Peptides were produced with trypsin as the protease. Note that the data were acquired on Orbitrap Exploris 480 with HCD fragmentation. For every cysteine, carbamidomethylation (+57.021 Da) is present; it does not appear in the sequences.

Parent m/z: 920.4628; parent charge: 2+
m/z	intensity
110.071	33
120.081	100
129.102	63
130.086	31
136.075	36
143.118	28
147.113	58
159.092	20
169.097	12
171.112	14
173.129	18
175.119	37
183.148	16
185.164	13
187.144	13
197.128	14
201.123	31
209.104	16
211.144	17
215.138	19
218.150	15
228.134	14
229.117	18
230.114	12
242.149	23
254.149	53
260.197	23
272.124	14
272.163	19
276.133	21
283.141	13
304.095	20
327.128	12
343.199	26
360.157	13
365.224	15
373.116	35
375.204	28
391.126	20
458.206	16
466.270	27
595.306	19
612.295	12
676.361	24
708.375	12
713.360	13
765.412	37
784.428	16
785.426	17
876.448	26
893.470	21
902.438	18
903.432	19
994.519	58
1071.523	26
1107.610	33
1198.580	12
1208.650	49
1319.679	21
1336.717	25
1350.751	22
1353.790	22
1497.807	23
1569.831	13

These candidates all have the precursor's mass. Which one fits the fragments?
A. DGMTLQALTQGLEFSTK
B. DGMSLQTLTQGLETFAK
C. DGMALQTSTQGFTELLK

Chosen: B (DGMSLQTLTQGLETFAK).

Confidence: high
Fragment assignments: {"147.11": "y1", "218.15": "y2", "365.22": "y3", "466.27": "y4", "595.31": "y5", "765.41": "y7", "893.47": "y8", "994.52": "y9", "1107.61": "y10", "1208.65": "y11", "1336.72": "y12", "304.10": "b3", "391.13": "b4", "129.10": "y1-18", "130.09": "y1-17", "201.12": "y2-17", "876.45": "y8-17", "1319.68": "y12-17", "373.12": "b4-18", "143.12": "internal GL-28", "171.11": "internal GL", "187.14": "internal TL-28", "197.13": "internal TL-18", "215.14": "internal TL", "230.11": "internal QT", "242.15": "internal LQ", "343.20": "internal LQT", "120.08": "imm F"}